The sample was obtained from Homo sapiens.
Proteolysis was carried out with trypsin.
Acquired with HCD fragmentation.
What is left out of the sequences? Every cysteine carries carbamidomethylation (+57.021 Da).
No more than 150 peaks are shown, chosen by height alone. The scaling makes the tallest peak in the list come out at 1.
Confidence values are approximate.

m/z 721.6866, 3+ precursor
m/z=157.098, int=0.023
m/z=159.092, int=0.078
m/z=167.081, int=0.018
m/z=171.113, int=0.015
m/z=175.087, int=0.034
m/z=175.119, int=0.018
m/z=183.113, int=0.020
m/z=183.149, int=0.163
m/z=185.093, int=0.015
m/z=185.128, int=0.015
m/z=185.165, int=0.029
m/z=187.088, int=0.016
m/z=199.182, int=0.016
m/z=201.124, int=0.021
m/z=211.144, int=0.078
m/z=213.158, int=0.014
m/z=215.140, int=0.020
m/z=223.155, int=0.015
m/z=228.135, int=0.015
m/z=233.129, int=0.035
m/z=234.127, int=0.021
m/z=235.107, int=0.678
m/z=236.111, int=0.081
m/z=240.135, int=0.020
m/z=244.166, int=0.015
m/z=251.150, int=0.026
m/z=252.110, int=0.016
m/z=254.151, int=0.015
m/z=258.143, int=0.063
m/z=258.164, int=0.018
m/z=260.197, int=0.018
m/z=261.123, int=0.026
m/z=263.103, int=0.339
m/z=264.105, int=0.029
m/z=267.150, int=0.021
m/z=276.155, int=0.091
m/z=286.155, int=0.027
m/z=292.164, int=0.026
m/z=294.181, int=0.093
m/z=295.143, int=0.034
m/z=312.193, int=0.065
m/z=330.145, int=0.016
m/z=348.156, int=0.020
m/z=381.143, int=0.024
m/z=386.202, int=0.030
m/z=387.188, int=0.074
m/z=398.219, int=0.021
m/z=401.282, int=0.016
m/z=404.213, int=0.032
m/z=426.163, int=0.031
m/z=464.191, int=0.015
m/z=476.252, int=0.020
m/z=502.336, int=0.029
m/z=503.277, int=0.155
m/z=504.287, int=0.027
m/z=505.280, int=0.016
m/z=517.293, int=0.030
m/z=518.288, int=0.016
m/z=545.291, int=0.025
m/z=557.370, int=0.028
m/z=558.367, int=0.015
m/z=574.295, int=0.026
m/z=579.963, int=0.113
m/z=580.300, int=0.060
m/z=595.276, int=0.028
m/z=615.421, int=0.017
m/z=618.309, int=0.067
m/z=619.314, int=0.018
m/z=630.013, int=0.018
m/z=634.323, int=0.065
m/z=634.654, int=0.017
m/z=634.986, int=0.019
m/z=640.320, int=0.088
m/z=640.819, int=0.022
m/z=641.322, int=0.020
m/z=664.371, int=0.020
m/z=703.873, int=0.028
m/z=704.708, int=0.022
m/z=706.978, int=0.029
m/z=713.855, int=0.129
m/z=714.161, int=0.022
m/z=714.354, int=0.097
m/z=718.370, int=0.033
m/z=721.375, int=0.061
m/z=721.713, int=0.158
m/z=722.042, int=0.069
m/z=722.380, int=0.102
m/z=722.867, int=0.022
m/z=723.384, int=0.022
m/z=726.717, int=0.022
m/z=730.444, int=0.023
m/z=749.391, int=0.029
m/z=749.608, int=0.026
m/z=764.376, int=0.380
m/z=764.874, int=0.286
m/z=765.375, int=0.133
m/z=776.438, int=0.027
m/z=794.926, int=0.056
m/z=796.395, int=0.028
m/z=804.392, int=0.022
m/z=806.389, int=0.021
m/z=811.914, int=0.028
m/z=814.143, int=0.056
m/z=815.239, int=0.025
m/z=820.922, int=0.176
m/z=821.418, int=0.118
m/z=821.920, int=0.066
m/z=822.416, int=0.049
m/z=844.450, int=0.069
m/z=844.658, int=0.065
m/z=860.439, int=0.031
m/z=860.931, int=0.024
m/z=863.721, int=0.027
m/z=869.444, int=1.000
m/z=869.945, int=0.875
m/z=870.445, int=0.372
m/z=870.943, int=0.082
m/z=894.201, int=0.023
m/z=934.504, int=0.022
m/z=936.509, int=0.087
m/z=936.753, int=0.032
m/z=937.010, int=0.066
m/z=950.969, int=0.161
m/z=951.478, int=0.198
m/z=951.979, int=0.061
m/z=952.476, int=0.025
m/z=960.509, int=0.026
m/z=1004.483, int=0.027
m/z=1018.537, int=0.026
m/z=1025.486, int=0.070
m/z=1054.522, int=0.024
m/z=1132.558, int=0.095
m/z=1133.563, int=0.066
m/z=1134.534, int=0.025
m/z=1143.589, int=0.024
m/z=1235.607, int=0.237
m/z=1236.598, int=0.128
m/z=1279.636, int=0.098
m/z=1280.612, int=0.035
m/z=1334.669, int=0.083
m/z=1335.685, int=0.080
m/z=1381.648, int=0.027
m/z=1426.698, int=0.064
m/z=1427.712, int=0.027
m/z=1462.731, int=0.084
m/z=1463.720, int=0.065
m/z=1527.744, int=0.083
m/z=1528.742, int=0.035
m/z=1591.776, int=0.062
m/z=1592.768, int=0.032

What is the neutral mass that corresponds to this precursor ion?
2162.038 Da, obtained as 3 × (m/z − 1.00728).

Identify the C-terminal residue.
That is lysine (K).

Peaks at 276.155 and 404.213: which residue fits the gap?
Here the gap is 128.058, a match for glutamine (Q) with its residue mass of 128.059.

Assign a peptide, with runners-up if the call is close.
* DFYPLTFFTARGEDVQEK: confident, 99%

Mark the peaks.
* 183.149 = int. PL-CO
* 211.144 = int. PL
* 215.140 = int. LT
* 228.135 = int. VQ
* 233.129 = int. YP-CO
* 235.107 = a2
* 236.111 = a2 isotope
* 258.143 = y2-H2O
* 261.123 = int. YP
* 263.103 = b2
* 264.105 = b2 isotope
* 267.150 = int. FF-CO
* 276.155 = y2
* 294.181 = int. PLT-H2O
* 295.143 = int. FF
* 312.193 = int. PLT
* 386.202 = y3-H2O
* 387.188 = y3-NH3
* 404.213 = y3
* 426.163 = b3
* 503.277 = y4
* 579.963 = y15^3+
* 580.300 = y15^3+ isotope
* 618.309 = y5
* 619.314 = y5 isotope
* 634.323 = y16^3+
* 634.654 = y16^3+ isotope
* 634.986 = y16^3+ 2nd isotope
* 640.320 = y11^2+
* 640.819 = y11^2+ isotope
* 641.322 = y11^2+ 2nd isotope
* 713.855 = y12^2+
* 714.354 = y12^2+ isotope
* 764.376 = y13^2+
* 764.874 = y13^2+ isotope
* 765.375 = y13^2+ 2nd isotope
* 811.914 = y14-H2O^2+
* 820.922 = y14^2+
* 821.418 = y14^2+ isotope
* 821.920 = y14^2+ 2nd isotope
* 822.416 = y14^2+ 3rd isotope
* 860.439 = y15-H2O^2+
* 869.444 = y15^2+
* 869.945 = y15^2+ isotope
* 870.445 = y15^2+ 2nd isotope
* 870.943 = y15^2+ 3rd isotope
* 950.969 = y16^2+
* 951.478 = y16^2+ isotope
* 951.979 = y16^2+ 2nd isotope
* 952.476 = y16^2+ 3rd isotope
* 1132.558 = y10
* 1133.563 = y10 isotope
* 1279.636 = y11
* 1426.698 = y12
* 1427.712 = y12 isotope
* 1527.744 = y13
* 1528.742 = y13 isotope